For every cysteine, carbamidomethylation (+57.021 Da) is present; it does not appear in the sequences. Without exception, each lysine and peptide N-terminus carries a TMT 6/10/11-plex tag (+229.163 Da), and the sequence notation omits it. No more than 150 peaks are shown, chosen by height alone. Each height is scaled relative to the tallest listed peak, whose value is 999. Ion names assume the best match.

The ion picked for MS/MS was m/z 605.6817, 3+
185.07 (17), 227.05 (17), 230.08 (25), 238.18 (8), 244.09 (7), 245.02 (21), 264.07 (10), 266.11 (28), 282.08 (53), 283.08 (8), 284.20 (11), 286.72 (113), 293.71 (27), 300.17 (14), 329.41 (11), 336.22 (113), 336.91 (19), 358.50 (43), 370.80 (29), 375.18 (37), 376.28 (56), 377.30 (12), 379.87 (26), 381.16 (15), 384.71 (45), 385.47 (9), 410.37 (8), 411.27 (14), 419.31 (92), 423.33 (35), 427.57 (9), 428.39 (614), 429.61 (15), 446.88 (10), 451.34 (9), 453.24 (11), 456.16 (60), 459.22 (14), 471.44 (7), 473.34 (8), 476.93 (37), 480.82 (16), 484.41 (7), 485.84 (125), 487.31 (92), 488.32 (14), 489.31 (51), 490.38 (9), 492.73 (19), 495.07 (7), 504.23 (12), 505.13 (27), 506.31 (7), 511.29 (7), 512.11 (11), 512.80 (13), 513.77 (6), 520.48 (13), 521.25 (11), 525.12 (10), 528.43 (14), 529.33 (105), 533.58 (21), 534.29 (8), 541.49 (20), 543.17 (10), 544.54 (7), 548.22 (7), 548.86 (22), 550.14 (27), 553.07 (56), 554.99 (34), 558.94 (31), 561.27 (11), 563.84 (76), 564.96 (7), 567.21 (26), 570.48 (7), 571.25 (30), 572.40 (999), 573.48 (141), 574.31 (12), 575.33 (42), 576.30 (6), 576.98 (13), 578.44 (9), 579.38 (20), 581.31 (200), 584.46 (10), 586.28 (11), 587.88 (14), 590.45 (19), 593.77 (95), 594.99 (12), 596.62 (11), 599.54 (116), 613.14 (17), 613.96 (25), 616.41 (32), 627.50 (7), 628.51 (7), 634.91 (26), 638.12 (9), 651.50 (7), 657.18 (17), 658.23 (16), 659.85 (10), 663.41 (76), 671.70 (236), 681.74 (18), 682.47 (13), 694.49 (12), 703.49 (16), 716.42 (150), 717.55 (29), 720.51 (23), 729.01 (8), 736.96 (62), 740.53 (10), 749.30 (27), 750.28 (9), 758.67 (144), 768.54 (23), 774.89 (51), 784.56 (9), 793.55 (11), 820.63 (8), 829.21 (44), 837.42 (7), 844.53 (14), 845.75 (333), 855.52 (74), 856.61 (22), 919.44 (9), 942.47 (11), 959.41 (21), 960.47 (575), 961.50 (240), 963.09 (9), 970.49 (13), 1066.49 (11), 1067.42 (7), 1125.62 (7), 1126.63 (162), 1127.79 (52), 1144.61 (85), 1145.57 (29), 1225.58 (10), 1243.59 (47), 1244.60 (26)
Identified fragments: 376.28 (y1), 572.40 (y3), 286.72 (y3^2+), 336.22 (y4^2+), 758.67 (y5), 379.87 (y5^2+), 855.52 (y6), 428.39 (y6^2+), 485.84 (y7^2+), 456.16 (b2), 716.42 (b4), 960.47 (b6), 529.33 (b7^2+), 1144.61 (b8), 1243.59 (b9), 720.51 (b11^2+), 419.31 (y6-18^2+), 1126.63 (b8-18), 563.84 (b8-18^2+), 575.33 (a3), 377.30 (y1 M+1), 573.48 (y3 M+1), 717.55 (b4 M+1), 856.61 (y6 M+1), 961.50 (b6 M+1), 1127.79 (b8-18 M+1), 1145.57 (b8 M+1), 1244.60 (b9 M+1)
Plausible peptides:
  PEFLEDPSVLT(-18.01)K (highly likely)
Molecular formula: C79[13C]8H137N15[15N]2O24; Precursor mass error: +0.1 ppm; Intensity explained: 58%; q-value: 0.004; From protein: Lamina-associated polypeptide 2, isoform alpha (TMPO, P42166); Residues: 2-13; Measured neutral mass: 1814.023 Da; Residues whose order the peaks leave open: P1-E2, F3-L4, L10-T11

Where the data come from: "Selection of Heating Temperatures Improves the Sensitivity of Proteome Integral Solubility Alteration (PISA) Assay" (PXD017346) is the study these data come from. The sample is from Homo sapiens. Lysates reduced (TCEP), alkylated (iodoacetamide), SP3 on-bead Lys-C/trypsin digestion, TMT labelling, pooling, high-pH reversed-phase fractionation into 24 fractions; LC-MS/MS with FAIMS on Orbitrap Fusion. The sample: material: cell line lysate. The digesting enzyme was trypsin. Fragmentation was carried out by CID, with Orbitrap Fusion as the instrument. The fragment scans are low resolution (about ±0.5 m/z).